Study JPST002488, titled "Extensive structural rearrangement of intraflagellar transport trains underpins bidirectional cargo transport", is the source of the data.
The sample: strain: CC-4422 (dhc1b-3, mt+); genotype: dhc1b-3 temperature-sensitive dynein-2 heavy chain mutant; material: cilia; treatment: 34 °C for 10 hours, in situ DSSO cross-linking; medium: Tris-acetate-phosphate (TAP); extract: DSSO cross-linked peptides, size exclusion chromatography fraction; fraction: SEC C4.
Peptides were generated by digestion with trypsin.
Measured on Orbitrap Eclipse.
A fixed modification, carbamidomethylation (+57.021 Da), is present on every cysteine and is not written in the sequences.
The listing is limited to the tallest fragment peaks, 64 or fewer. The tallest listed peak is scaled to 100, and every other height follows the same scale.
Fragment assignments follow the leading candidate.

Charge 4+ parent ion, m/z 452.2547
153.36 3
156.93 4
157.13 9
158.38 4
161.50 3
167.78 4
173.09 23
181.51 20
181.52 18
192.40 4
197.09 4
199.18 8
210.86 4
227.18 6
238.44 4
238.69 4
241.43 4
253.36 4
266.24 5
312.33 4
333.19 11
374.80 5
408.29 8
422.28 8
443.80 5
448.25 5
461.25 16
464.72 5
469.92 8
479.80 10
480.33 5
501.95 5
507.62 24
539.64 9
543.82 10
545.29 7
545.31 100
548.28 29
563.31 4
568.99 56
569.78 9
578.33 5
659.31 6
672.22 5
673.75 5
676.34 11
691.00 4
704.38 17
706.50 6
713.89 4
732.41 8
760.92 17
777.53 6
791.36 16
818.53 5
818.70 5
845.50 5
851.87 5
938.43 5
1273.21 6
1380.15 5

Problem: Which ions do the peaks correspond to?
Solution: {"b2": 173.09, "internal LL-CO": 199.18, "internal LL": 227.18, "y3": 333.19, "y5": 461.25, "y9^2+": 464.72, "y13^3+": 469.92, "internal LLRP": 480.33, "y14^3+": 507.62, "y15^3+": 545.31, "y6": 548.28, "y16^3+": 568.99, "y11^2+": 569.78, "y7-NH3": 659.31, "y7": 676.34, "y13^2+": 704.38, "y14^2+": 760.92, "y8": 791.36}

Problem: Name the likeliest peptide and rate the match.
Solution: TALLLRPLHDQSGAASR
Match probability: 99%
Also possible: none close

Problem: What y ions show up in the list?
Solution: y3, y5, y6, y7, y8, y9, y11, y13, y14, y15 and y16.

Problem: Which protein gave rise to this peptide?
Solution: Uncharacterized protein (CHLRE_06g278253v5, A0A2K3DPA1), residues 477 to 493.